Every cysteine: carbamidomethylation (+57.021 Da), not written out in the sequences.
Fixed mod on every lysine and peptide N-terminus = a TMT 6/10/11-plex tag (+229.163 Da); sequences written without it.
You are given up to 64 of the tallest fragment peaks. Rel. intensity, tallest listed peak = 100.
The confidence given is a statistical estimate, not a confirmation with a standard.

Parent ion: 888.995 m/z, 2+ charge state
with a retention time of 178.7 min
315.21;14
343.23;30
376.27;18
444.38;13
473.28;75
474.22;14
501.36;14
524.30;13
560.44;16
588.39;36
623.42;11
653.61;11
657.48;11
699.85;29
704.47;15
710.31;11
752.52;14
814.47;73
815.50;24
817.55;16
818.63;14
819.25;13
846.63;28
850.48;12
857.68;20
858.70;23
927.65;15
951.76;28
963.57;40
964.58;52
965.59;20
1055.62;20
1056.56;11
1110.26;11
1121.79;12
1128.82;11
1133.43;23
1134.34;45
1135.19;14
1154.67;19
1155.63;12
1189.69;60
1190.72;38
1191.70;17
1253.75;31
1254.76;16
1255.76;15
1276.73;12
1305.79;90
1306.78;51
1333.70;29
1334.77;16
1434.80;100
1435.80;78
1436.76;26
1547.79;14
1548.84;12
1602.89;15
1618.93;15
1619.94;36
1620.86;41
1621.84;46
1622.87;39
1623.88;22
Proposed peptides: {"ITGSPEIQVVWYR": "99%"}
PTMs: only the fixed ones | Calculated monoisotopic mass: 1775.9773 Da | Matched intensity: 51% | Protein match: Titin (Ttn, A2ASS6) | Protein positions: 6335-6347 | Species: Mus musculus | Precursor neutral mass: 1775.975 Da
What each peak is: a1 315.21, b1 343.23, b2 444.38, a3 473.28, b3 501.36, y3 524.30, a4 560.44, b4 588.39, y4 623.42, a5 657.48, y5-H2O 704.47, b6 814.47, b6 isotope 815.50, y6 850.48, b7 927.65, y7 963.57, b8 1055.62, b8 isotope 1056.56, b9 1154.67, b9 isotope 1155.63, y9 1189.69, y9 isotope 1190.72, b10 1253.75, b10 isotope 1254.76, y10 1276.73, y11 1333.70, y11 isotope 1334.77, y12 1434.80, y12 isotope 1435.80, b12 1602.89

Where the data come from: The sample material stems from Mus musculus. Sample details: strain: C57BL/6 background; material: tibialis anterior muscle; health: mixed: healthy and Duchenne muscular dystrophy models; time: 16 weeks of age; multiplexed genotypes: wild type, mdx, mdx52 (3 mice each). The sample was digested using trypsin. MS/MS on Q Exactive, fragmentation by CID. Fragment masses are of low resolution, good to about 0.5 m/z.